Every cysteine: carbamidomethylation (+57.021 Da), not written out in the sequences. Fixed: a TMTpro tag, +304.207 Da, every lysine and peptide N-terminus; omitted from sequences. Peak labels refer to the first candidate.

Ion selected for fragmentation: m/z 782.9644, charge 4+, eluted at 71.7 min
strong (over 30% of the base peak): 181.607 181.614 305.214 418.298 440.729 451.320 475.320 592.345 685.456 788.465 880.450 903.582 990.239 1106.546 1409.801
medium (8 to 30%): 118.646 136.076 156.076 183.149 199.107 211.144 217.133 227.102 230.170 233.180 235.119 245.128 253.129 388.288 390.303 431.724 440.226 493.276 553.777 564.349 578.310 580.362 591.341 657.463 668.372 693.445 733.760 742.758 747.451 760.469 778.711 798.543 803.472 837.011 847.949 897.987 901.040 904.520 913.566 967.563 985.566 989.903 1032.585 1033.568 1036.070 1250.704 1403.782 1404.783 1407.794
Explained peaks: y1 +K at 451.320, y2 +E at 580.362, y3 +L at 693.445, y5 +PI at 903.582, y9^2 at 837.011, y10^2 +Q at 901.040, y19^3 at 904.520, b1 +I at 418.298, b2 +G at 475.320, b4 +PI at 685.456, b5 +L at 798.543, b6 +D at 913.566, a1 at 390.303, a4 at 657.463, p-NH3^4 at 778.711, intact tag at 305.214
Top candidate: IGPILDNSTLQSEVKPILEK with a sodium ion in place of a proton (+21.982 Da) (unlocalised)
Probability: 90%
Protein match: Serine/threonine-protein phosphatase 2A 65 kDa regulatory subunit A alpha isoform (PPP2R1A, P30153)
Protein positions: 547-566
Observed mass: 3127.828 Da

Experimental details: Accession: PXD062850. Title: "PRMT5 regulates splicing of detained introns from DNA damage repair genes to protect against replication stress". Sampled organism(s): Homo sapiens. The study asks why Merkel cell carcinoma cells are sensitive to PRMT5 inhibition. Cells were treated with a PRMT5 inhibitor for 4, 8 or 12 days and profiled by multiplexed TMT proteomics, alongside CRISPR screening and transcriptome analysis of detained intron splicing. Conditions of this sample: material: Merkel cell carcinoma cells. Protein cleavage by trypsin. Setup: Orbitrap Eclipse, HCD.